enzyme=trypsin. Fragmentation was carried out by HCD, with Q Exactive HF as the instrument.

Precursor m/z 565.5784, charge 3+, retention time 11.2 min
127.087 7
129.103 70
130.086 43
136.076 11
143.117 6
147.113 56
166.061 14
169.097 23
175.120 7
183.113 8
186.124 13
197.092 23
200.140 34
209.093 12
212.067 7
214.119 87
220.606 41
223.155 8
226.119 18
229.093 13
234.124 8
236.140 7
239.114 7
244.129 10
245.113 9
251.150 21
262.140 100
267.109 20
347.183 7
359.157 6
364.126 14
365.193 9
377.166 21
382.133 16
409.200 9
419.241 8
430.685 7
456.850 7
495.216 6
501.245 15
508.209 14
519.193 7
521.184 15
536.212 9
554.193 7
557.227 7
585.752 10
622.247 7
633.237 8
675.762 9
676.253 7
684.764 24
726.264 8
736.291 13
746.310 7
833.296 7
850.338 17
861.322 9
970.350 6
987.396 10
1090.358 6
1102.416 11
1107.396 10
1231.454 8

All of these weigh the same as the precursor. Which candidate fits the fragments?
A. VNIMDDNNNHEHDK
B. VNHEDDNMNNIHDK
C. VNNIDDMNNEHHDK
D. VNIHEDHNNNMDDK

Answer: D (VNIHEDHNNNMDDK). Ion types: b and y; matched: 4 for A, 3 for B, 3 for C and 12 for D.

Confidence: 99%
Identified fragments:
y1-H2O	129.10
y1-NH3	130.09
y1	147.11
a2	186.12
b2-NH3	197.09
b2	214.12
int IH-CO	223.16
int NN	229.09
int HE-CO	239.11
y2-H2O	244.13
y2-NH3	245.11
int IH	251.15
y2	262.14
int HE	267.11
y3-H2O	359.16
int HED-H2O	364.13
int NIH	365.19
y3	377.17
int HED	382.13
int IHED	495.22
y4	508.21
int HEDH	519.19
b10-NH3++	585.75
y5	622.25
y11-H2O++	675.76
y11-NH3++	676.25
y11++	684.76
y6	736.29
y7	850.34
y8	987.40
y9	1102.42
y10	1231.45